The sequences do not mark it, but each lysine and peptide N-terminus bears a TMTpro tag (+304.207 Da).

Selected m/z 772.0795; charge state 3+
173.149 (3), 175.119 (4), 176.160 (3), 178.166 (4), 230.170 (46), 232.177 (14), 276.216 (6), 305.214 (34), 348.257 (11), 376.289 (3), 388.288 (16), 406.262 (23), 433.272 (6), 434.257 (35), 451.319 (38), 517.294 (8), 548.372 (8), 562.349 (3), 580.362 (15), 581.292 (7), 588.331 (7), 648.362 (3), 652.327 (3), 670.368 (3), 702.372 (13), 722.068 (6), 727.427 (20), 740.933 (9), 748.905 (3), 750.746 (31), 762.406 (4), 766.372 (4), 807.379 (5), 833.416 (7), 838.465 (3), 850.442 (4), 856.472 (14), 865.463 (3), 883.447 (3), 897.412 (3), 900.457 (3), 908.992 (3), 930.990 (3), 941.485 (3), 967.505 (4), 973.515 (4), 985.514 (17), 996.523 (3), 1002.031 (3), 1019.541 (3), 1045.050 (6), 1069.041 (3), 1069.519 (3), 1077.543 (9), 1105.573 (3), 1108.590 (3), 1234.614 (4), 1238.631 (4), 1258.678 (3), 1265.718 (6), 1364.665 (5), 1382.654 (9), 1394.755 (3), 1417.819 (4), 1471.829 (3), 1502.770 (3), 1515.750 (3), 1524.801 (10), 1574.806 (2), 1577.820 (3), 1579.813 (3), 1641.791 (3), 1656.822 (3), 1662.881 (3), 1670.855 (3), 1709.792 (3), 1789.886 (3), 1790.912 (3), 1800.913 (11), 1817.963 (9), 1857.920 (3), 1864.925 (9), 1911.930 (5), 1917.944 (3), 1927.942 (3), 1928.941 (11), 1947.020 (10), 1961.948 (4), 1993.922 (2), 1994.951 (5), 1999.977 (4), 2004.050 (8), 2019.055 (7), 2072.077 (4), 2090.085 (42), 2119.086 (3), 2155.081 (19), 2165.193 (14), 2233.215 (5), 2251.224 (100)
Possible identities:
* EM(+15.99)ANMKEEFEK	99%
Mods: oxidation on M2; Theoretical neutral mass: 2313.2166 Da; Intensity explained: 35%; Cleavages seen: 10 of 10; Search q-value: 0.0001; Taxon: Mus musculus; Measured neutral mass: 2313.217 Da
Annotated peaks:
  305.214 intact tag
  406.262 a1
  434.257 b1
  451.319 y1
  517.294 b2-CH4SO
  562.349 y2-H2O
  580.362 y2
  581.292 b2
  588.331 b3-CH4SO
  652.327 b3
  702.372 b4-CH4SO
  727.427 y3
  750.746 p-CH4SO³⁺
  766.372 b4
  833.416 b5-CH4SO
  838.465 y4-H2O
  856.472 y4
  897.412 b5
  967.505 y5-H2O
  985.514 y5
  1265.718 b6-CH4SO
  1394.755 b7-CH4SO
  1417.819 y6

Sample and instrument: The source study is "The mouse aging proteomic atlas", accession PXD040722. Sampled organism(s): Mus musculus. Peptides were generated by digestion with trypsin. The instrument was Orbitrap Fusion Lumos.